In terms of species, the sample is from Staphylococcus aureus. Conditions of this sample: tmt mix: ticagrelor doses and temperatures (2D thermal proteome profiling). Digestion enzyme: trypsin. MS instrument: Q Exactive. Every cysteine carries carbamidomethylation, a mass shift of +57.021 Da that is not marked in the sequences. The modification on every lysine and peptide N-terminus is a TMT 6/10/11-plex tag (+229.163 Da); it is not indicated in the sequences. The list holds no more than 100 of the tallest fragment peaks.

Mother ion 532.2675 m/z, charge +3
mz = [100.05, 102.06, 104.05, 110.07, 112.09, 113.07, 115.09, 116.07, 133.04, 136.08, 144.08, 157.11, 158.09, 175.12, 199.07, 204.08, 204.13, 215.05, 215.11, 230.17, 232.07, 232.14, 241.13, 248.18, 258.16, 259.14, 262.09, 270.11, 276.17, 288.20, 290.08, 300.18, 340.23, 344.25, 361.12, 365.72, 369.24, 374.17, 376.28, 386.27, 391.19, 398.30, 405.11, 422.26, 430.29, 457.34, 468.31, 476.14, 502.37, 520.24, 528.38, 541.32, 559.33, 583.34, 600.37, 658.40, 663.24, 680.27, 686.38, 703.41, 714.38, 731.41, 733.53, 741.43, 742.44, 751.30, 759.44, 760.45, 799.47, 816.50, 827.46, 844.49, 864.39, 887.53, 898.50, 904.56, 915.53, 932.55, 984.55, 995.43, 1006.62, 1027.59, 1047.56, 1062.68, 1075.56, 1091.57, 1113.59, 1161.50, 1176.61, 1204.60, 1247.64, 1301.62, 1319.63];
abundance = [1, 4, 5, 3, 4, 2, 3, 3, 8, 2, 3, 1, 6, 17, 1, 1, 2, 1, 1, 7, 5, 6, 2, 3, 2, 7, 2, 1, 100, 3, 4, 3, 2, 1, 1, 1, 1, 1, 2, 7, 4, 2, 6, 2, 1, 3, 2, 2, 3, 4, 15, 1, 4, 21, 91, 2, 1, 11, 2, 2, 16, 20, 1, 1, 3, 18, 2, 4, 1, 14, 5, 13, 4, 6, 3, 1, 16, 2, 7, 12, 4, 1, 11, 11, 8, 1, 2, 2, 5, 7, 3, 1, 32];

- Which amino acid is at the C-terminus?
  R, arginine.

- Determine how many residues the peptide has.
  It has 11 residues.

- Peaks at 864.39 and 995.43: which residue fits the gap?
  Measured gap 131.04 versus residue mass 131.04: a match to methionine (M).

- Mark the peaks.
  - 276.17: y2+
- 600.37: b3+
- 1319.63: b9+
- 583.34: b3-NH3+
- 731.41: b4+
- 751.30: y6+
- 175.12: y1+
- 714.38: b4-NH3+
- 915.53: b6+
- 816.50: a5+
- 844.49: b5+
- 995.43: y8+
- 1047.56: a7+
- 680.27: y5+
- 1075.56: b7+
- 133.04: immonium C(cam)
- 1204.60: b8+
- 259.14: y2-NH3+
- 230.17: tag ion
- 386.27: b1+
- 158.09: y1-NH3+
- 887.53: a6+
- 405.11: internal CED
- 104.05: immonium M
- 1176.61: a8+
- 232.07: internal AC
- 827.46: b5-NH3+
- 864.39: y7+
- 112.09: immonium R-NH3
- 520.24: y4+
- 102.06: immonium E
- 290.08: internal CE
- 391.19: y3+
- 898.50: b6-NH3+
- 457.34: a2+
- 258.16: y2-H2O+
- 703.41: a4+
- 468.31: b2-NH3+
- 262.09: internal CE-CO
- 476.14: internal ACED
- 663.24: y5-NH3+
- 1301.62: b9-H2O+
- 374.17: y3-NH3+
- 204.08: internal AC-CO
- 157.11: y1-H2O+
- 361.12: internal ACE

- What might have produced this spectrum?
  RVDMIACEDTR
Conf.: high, 99%
Other possibilities: none close

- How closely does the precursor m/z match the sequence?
  The computed m/z is 532.2675; the error is therefore 0.0 ppm.

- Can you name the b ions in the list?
  b1, b3, b4, b5, b6, b7, b8 and b9.

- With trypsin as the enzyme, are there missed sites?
  The missed-cleavage count is 1, with no cut after R1.